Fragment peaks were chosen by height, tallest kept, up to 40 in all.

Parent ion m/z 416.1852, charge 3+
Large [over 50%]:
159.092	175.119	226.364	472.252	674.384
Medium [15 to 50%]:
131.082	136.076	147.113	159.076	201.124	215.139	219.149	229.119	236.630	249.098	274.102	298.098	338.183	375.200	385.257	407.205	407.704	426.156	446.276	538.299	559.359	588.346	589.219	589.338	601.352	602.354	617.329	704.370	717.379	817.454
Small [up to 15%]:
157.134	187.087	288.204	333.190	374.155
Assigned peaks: imm Y at 136.08; imm W at 159.09; y1 at 175.12; y4²⁺ at 236.63; b2 at 298.10; y3 at 375.20; b3 at 426.16; y4 at 472.25; b4 at 589.22
Candidate sequences:
1) C(+57.02)HQYWPAER | 99%
Chemical formula: C55H75N17O15S | Calculated monoisotopic mass: 1245.5349 Da | Precursor mass error: -0.9 ppm | Backbone bonds with an ion: 6 of 8

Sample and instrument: Sample source (organism): Homo sapiens. Sample conditions: strain: MCF7; material: cells; extract: pan-14-3-3 immunoprecipitation. Enzyme: trypsin. Run on Orbitrap Exploris 480, fragmented with HCD.